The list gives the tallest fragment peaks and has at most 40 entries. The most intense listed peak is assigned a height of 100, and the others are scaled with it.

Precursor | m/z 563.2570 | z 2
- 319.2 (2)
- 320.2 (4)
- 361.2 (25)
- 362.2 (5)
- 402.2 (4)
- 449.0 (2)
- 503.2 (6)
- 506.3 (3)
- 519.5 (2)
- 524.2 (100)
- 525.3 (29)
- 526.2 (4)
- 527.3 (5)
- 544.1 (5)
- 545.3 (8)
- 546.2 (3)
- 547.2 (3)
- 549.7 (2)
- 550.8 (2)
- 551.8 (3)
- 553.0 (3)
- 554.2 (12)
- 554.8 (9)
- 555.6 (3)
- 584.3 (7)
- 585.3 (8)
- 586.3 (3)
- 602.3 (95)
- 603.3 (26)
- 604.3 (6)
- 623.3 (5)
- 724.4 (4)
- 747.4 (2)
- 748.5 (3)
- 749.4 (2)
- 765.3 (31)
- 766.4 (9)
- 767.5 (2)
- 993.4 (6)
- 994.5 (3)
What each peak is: y4 at 524.2, b6 at 602.3, b7 at 765.3, y4 13C at 525.3, b6 13C at 603.3, y3 at 361.2, precursor-H2O++ at 554.2, b7 13C at 766.4, b6-NH3 at 585.3, b6-H2O at 584.3, b9 at 993.4, b5 at 503.2, y5 at 623.3, y3 13C at 362.2, y6 at 724.4, b4 at 402.2, b6-NH3 13C at 586.3, b9 13C at 994.5, y4-H2O at 506.3, b7-H2O at 747.4
Candidate: ANSETVYDLN, probability 99%
Modifications: none
Calculated monoisotopic mass: 1124.4986 Da
Matched intensity: 84%
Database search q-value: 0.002
Order not shown by the fragments: A1-E4, D8-L9

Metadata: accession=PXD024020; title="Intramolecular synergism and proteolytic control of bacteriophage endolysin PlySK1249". Organisms in this study: Streptococcus agalactiae FSL S3-026 and Streptococcus dysgalactiae subsp. equisimilis SK1249. The study examines how the multidomain architecture of the Streptococcus dysgalactiae phage endolysin PlySK1249 (amidase, LysM binding and CHAP endopeptidase domains) contributes to lysis and how host cell wall proteases cleave it. LC-MS/MS was used for three purposes: peptidoglycan digests from the full enzyme and truncated constructs, gel bands of proteolysed endolysin, and size-exclusion fractions of a cell wall protein extract, to identify the proteases. The peptides result from digestion with trypsin. Fragment m/z values are accurate only to about 0.5.